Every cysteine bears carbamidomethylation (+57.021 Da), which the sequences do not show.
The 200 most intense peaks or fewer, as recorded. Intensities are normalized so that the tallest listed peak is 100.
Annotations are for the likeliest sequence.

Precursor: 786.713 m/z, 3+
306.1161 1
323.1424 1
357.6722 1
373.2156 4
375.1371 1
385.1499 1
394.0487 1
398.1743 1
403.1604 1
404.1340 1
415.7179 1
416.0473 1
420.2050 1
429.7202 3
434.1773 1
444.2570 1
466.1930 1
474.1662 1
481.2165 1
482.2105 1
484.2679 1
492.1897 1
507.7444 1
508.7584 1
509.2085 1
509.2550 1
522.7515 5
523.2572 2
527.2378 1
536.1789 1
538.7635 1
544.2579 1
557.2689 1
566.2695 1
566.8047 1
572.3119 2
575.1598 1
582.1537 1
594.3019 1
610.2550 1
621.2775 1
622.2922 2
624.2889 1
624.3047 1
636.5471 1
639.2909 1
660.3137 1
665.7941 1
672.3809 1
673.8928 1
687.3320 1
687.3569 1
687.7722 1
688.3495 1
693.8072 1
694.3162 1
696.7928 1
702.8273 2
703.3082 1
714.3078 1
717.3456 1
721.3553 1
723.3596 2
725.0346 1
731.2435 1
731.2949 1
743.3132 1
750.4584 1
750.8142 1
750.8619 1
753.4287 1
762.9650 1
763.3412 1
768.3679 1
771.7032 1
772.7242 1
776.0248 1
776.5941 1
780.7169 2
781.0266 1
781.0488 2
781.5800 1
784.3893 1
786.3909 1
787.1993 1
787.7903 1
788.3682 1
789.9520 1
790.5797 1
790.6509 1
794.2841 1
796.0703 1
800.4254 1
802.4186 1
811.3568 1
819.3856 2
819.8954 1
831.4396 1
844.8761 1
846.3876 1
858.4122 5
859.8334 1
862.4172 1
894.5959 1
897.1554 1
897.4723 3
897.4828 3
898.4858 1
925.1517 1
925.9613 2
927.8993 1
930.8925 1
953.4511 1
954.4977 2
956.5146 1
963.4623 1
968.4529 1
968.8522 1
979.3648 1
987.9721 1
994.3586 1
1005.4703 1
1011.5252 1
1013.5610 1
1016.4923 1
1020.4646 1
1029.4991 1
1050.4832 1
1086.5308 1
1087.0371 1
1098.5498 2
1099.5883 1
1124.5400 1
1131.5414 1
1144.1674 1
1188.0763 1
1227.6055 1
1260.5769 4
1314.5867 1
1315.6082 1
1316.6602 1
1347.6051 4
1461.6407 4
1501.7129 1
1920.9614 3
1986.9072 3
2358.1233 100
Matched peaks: 373.22 is y3; 444.26 is y4; 572.31 is y5; 800.43 is y7; 897.48 is y8; 954.50 is y9; 1011.53 is y10; 1098.55 is y11; 1227.61 is y12; 750.86 is y14 2+; 819.39 is y15 2+; 1920.96 is y18; 1029.50 is y19 2+; 1086.53 is y20 2+; 509.21 is b5; 622.29 is b6; 721.36 is b7; 858.41 is b8; 429.72 is b8 2+; 522.75 is b9 2+; 1131.54 is b10; 566.27 is b10 2+; 1260.58 is b11; 1347.61 is b12; 702.83 is b13 2+; 1461.64 is b14; 492.19 is b5-NH3; 557.27 is b10-H2O 2+; 665.79 is b12-NH3 2+; 693.81 is b13-H2O 2+; 481.22 is a5; 594.30 is a6; 780.72 is precursor-H2O 3+; 781.03 is precursor-NH3 3+; 2358.12 is precursor; 385.15 is int WSE-H2O; 403.16 is int WSE; 523.26 is b9 2+ isotope; 781.05 is precursor-H2O 3+ isotope; 898.49 is y8 isotope; 1087.04 is y20 2+ isotope
Possible peptides:
1) GENHALVHWSESGGPEVQAPTR, probability 99%
PTMs: none
Chemical formula: C101H152N32O34
Theoretical neutral mass: 2357.1149 Da
Matched intensity: 70%
From protein: histidine kinase (CCNA_03143, A0A0H3CBI6)
Protein positions: 514-535
Order not shown by the fragments: G1-E2, E16-V17, P20-R22

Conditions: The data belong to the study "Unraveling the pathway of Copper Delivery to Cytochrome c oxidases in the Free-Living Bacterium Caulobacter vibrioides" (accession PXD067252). Taxon: Caulobacter vibrioides NA1000. Conditions of this sample: strain: NA1000; material: whole cells. Peptides were generated by digestion with trypsin. The spectra were recorded on timsTOF Pro.